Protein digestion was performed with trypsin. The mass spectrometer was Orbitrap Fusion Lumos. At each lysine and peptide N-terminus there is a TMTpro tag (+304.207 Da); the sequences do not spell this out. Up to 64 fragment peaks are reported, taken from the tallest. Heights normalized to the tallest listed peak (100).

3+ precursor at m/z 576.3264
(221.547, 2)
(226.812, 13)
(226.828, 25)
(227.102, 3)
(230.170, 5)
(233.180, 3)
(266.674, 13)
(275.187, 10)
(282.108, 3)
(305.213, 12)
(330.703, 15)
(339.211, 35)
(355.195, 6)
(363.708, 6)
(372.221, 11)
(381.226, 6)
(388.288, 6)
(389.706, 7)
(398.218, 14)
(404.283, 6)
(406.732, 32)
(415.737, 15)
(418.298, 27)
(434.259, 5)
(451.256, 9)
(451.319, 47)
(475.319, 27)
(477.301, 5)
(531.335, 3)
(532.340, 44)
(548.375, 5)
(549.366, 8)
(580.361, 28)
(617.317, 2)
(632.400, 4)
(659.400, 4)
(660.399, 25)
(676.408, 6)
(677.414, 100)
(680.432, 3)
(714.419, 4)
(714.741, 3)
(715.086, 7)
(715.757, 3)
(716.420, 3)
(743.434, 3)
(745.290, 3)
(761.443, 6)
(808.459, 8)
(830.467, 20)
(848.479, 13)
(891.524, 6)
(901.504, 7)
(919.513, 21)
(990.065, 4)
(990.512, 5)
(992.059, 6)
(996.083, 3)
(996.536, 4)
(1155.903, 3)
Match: INQTSAMPEK
Certainty: 0.99
Modified residues: only the fixed ones | Elemental formula: C62[13C]14H129N15[15N]4O23S | Intensity explained: 57% | Bonds covered: 9 of 9 | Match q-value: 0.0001 | Measured neutral mass: 1725.957 Da | Order not fixed by the main ion series: none
Interpreted peaks: 227.102 = internal PE; 305.213 = tag ion; 339.211 = y3++; 418.298 = b1; 451.319 = y1; 532.340 = b2; 580.361 = y2; 632.400 = a3; 659.400 = y3-H2O; 660.399 = b3; 677.414 = y3; 743.434 = b4-H2O; 761.443 = b4; 808.459 = y4; 830.467 = b5-H2O; 848.479 = b5; 891.524 = a6; 901.504 = b6-H2O; 919.513 = b6